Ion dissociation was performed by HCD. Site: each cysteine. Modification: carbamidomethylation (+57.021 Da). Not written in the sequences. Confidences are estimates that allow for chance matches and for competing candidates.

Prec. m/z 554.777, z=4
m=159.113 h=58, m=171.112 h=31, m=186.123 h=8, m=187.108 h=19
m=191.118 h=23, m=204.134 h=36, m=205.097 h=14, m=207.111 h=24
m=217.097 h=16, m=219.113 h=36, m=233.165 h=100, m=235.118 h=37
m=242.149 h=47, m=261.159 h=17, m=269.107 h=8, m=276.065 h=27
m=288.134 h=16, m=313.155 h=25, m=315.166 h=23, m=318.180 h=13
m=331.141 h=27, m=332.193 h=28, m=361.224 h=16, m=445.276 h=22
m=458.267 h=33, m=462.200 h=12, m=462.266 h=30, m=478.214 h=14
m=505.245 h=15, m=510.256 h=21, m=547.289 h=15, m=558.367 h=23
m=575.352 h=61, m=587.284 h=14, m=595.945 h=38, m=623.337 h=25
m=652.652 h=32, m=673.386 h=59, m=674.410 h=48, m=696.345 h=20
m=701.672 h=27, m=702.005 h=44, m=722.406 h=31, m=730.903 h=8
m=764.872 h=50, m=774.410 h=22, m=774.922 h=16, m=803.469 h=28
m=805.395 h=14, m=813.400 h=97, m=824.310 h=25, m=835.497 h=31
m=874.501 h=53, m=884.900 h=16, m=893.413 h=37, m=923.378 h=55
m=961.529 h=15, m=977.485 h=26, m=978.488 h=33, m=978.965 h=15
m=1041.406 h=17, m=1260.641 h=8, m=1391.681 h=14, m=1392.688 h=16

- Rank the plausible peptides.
  IFGICPHMTEDNKDLIQGK 0.99

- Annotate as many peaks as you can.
  204.134: y2 | 332.193: y3 | 445.276: y4 | 558.367: y5 | 673.386: y6 | 458.267: y8(2+) | 1260.641: y11 | 1391.681: y12 | 696.345: y12(2+) | 764.872: y13(2+) | 510.256: y13(3+) | 813.400: y14(2+) | 893.413: y15(2+) | 595.945: y15(3+) | 652.652: y17(3+) | 701.672: y18(3+) | 261.159: b2 | 318.180: b3 | 186.123: y2-H2O | 187.108: y2-NH3 | 315.166: y3-NH3 | 884.900: y15-NH3(2+) | 233.165: a2 | 171.112: internal GI | 205.097: internal FG | 235.118: internal PH | 242.149: internal IQ | 269.107: internal HM | 331.141: internal GIC | 478.214: internal FGIC | 702.005: y18(3+) isotope | 1392.688: y12 isotope

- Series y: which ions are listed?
  y2, y3, y4, y5, y6, y8, y11, y12, y13, y14, y15, y17 and y18.

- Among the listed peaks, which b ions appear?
  b2 and b3.